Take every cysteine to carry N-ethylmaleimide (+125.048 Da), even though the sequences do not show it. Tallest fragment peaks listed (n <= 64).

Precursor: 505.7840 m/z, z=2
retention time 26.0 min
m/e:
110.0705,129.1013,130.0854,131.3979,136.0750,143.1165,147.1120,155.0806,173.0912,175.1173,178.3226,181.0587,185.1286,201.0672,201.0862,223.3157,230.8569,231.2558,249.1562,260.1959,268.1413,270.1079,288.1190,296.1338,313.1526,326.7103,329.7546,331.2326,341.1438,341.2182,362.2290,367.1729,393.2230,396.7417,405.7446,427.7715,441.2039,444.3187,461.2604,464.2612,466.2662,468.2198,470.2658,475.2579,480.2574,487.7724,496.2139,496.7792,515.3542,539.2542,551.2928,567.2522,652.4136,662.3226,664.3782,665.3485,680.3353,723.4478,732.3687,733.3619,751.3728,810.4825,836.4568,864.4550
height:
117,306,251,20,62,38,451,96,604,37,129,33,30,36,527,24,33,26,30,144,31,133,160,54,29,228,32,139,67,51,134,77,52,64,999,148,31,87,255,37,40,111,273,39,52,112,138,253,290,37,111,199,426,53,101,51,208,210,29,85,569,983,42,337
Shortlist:
  AESAHALALK - near certain
Theoretical neutral mass: 1009.5556 Da | Explained intensity: 86% | Bonds covered: 9 of 9 | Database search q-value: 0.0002
Assigned peaks: 110.07 immonium H; 129.10 y1-H2O; 130.09 y1-NH3; 147.11 y1; 173.09 a2; 185.13 AL internal; 201.09 b2; 260.20 y2; 270.11 b3-H2O; 288.12 b3; 296.13 SAH internal; 326.71 y6²⁺; 331.23 y3; 341.14 b4-H2O; 362.23 y7²⁺; 367.17 SAHA internal; 393.22 AHAL internal; 396.74 y8-H2O²⁺; 405.74 y8²⁺; 444.32 y4; 461.26 y9-H2O²⁺; 468.22 a5; 470.27 y9²⁺; 496.21 b5; 496.78 p-H2O²⁺; 515.35 y5; 539.25 a6; 567.25 b6; 652.41 y6; 662.32 b7-H2O; 680.34 b7; 723.45 y7; 733.36 b8-H2O; 751.37 b8; 810.48 y8; 836.46 a9; 864.46 b9

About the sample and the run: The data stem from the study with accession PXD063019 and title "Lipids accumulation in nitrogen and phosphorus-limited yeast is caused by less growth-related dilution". The study's record names Yarrowia lipolytica and Rhodotorula toruloides. Recorded for this sample: strain: IFO0880; material: cells; method: label-free data-dependent acquisition, Orbitrap Fusion Lumos. Protease used: trypsin. Peptides were fragmented with HCD.